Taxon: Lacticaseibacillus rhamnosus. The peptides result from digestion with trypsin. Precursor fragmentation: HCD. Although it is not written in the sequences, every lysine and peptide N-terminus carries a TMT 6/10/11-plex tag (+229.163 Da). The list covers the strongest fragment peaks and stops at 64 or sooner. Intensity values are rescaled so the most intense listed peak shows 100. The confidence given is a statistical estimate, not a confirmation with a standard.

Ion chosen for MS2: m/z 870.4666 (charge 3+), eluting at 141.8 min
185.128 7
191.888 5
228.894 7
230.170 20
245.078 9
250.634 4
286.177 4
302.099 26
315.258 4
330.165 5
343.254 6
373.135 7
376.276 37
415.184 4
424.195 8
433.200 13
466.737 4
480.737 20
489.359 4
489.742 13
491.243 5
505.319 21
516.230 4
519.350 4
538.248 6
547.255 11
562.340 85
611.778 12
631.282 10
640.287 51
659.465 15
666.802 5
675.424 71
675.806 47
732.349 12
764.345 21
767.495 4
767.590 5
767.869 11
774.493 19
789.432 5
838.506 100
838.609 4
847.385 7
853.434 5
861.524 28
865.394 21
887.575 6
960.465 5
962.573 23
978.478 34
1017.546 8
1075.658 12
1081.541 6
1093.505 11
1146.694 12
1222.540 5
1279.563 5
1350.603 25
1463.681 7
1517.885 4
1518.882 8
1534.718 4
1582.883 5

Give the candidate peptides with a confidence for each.
M(ox)SDGQTIDEGAIALTSVIGEK [confident, 99%]

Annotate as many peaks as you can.
y3 (562.340), y4 (675.424), y1 (376.276), b7 (978.478), y6 (861.524), DEG internal (302.099), b11 (1350.603), y7 (962.573), b6 (865.394), y2 (505.319), b5 (764.345), whole tag (230.170), y5 (774.493), y9 (1146.694), y8 (1075.658), b8 (1093.505), DE internal (245.078), b6-H2O (847.385), DEGA internal (373.135), AI internal (185.128), b12 (1463.681), b9 (1222.540), TID internal (330.165), b10 (1279.563), b7-H2O (960.465), b13 (1534.718), ALT internal (286.177), IDEG internal (415.184)

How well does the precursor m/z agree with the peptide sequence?
The theoretical value, m/z 870.4630, yields a relative error of +4.1 ppm.

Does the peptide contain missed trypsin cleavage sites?
No, none.

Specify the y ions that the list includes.
y1, y2, y3, y4, y5, y6, y7, y8 and y9.